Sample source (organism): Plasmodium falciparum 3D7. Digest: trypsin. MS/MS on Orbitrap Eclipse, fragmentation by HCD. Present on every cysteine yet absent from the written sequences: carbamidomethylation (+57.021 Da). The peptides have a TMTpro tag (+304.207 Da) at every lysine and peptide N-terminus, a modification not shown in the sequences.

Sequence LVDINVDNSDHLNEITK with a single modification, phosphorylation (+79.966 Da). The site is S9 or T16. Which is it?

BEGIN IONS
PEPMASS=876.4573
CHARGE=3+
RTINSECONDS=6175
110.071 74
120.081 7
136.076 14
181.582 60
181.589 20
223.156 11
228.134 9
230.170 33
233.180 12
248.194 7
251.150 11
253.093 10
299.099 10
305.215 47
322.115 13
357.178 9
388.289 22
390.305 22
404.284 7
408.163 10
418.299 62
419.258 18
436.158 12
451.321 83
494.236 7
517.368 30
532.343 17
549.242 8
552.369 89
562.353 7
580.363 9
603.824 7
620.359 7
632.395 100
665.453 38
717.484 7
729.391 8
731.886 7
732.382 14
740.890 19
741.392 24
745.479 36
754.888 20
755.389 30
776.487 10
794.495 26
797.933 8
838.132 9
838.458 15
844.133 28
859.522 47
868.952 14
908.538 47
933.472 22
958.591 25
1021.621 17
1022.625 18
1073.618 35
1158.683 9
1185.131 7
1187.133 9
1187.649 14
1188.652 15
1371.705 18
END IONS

What is seen for y2 at 552.369, y3 at 665.453 and y5 at 908.538 fits S9 and does not fit T16. The site of modification is S9; the peptide is LVDINVDNS(ph)DHLNEITK.

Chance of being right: 99%
Assignments:
| m/z | ion |
|---|---|
| 451.321 | y1 |
| 552.369 | y2 |
| 665.453 | y3 |
| 794.495 | y4 |
| 908.538 | y5 |
| 1021.621 | y6 |
| 1158.683 | y7 |
| 418.299 | b1 |
| 517.368 | b2 |
| 632.395 | b3 |
| 745.479 | b4 |
| 859.522 | b5 |
| 958.591 | b6 |
| 1073.618 | b7 |
| 776.487 | y4-18 |
| 1371.705 | b10-98 |
| 754.888 | b11-98(2+) |
| 390.305 | a1 |
| 717.484 | a4 |
| 223.156 | int HL-28 |
| 228.134 | int IN |
| 251.150 | int HL |
| 253.093 | int DH |
| 357.178 | int LNE |
| 494.236 | int HLNE |
| 110.071 | H immonium |
| 305.215 | intact tag |
| 755.389 | b11-98(2+) M+1 |
| 1022.625 | y6 M+1 |